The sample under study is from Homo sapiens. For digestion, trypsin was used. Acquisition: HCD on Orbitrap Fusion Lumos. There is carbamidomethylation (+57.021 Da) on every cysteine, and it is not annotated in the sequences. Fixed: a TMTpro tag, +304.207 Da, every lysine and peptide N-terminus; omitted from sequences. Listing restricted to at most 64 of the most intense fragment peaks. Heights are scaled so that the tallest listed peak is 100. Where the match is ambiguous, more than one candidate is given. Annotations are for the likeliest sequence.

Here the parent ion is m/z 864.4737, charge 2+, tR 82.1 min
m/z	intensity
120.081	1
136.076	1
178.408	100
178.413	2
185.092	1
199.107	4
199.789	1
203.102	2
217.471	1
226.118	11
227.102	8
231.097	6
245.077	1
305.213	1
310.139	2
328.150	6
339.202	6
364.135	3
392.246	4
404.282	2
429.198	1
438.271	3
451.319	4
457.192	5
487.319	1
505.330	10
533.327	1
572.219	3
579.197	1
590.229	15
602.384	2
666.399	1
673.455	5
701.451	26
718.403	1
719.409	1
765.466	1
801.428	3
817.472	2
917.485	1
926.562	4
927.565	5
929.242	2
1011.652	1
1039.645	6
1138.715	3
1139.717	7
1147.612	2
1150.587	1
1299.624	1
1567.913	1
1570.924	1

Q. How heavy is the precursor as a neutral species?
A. 1726.933 Da, found by subtracting 1.00728 from the m/z and multiplying the difference by 2.

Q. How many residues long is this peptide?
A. 13 residues.

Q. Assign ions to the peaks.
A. 364.135 y3, 590.229 y5, 392.246 b1, 505.330 b2, 602.384 b3, 701.451 b4, 926.562 b6, 1039.645 b7, 1138.715 b8, 245.077 y2-18, 572.219 y5-18, 487.319 b2-18, 673.455 a4, 1011.652 a7, 310.139 internal PET-18, 328.150 internal PET, 339.202 internal PQL, 438.271 internal VPQL, 457.192 internal PETE, 305.213 cleaved tag

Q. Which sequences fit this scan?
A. {"SLPVPQLVPETED": "99%"}

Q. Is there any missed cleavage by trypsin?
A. None were missed.

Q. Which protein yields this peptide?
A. Cytosolic acyl coenzyme A thioester hydrolase (ACOT7, O00154), residues 341 to 353.